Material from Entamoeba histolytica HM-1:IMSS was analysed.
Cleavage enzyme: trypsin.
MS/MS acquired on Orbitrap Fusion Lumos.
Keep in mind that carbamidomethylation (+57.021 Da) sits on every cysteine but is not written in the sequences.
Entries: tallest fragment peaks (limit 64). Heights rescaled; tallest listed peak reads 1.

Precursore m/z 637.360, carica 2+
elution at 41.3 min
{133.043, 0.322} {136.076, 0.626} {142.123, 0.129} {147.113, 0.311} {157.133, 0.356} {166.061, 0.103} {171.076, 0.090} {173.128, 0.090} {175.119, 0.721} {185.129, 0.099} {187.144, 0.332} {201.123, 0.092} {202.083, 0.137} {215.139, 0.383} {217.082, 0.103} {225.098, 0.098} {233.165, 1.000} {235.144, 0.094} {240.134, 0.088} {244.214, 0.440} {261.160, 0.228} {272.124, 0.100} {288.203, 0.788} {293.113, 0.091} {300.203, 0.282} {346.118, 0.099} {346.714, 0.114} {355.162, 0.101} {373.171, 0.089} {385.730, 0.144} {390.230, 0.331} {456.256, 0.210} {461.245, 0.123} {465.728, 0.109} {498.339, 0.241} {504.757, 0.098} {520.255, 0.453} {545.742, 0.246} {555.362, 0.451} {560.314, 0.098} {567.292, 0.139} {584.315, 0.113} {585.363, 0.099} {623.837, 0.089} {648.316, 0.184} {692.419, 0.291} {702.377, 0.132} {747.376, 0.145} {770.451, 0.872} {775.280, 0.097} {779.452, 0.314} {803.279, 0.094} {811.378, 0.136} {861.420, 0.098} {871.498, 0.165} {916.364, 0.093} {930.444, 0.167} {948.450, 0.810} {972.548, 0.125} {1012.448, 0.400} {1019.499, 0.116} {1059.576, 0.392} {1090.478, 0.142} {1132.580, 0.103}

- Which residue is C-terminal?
  That is arginine (R).

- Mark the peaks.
  175.119 y1, 187.144 a2, 215.139 b2, 385.730 y7++, 461.245 y4, 560.314 y5, 770.451 y7, 871.498 y8, 972.548 y9, 1059.576 y10

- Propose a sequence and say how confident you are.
  ITSTTPLVTGQR - very strong

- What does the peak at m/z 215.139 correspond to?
  The ion b2 gives the peak at m/z 215.139; it corresponds to the first 2 residues (IT), charge 1+.

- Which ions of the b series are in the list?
  b2.

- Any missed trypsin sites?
  None were missed.

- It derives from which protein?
  H(+)-transporting two-sector ATPase (EHI_043010, A0A8U0WNY3), residues 213 to 224.